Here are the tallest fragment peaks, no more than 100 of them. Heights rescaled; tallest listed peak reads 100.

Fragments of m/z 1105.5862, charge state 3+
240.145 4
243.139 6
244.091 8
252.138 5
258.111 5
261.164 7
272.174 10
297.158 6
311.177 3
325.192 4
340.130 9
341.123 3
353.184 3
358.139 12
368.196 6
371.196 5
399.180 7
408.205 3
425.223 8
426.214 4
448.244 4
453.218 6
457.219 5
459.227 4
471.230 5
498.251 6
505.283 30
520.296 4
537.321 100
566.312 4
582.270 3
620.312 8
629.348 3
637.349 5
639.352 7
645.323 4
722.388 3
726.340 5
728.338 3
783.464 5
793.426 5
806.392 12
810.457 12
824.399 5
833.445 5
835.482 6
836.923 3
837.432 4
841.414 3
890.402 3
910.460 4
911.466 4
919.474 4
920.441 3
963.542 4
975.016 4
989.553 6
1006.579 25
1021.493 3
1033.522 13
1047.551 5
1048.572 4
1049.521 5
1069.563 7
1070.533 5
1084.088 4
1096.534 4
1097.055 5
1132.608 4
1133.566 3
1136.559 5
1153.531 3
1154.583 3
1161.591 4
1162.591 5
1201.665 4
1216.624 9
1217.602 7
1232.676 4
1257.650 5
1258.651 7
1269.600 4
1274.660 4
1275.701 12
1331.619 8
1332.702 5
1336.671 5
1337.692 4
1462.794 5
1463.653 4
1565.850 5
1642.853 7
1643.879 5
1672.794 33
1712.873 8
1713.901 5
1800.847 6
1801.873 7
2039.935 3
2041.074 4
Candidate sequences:
- K(+43.01)PAAGLSAAPVPTAPAAGAPLMDFGNDFVPPAPR, 35%
Ion assignments: 537.321 is y5, 1672.794 is y15, 1006.579 is b11, 1275.701 is b14, 810.457 is b9, 272.174 is y2, 1216.624 is y11, 1331.619 is y12, 1069.563 is y10, 989.553 is b11-NH3, 498.251 is y9-NH3 2+, 297.158 is int PAAG, 1800.847 is y17, 368.196 is int PAAGA, 793.426 is b9-NH3, 457.219 is int PLMD, 783.464 is y7, 252.138 is b2-NH3, 1257.650 is b27-H2O 2+, 837.432 is y15 2+ 13C, 520.296 is y5-NH3, 459.227 is int DFVP, 836.923 is y15 2+, 629.348 is b14-H2O 2+, 722.388 is b16 2+, 311.177 is int APAA

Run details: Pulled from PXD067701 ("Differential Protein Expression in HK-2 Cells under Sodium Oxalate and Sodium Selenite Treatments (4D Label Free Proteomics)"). Species of origin: Homo sapiens. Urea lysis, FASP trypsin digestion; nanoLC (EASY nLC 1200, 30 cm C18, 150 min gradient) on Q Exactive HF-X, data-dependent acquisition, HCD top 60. Recorded for this sample: strain: HK-2; material: cells. Digestion enzyme: trypsin. Ion dissociation was performed by HCD.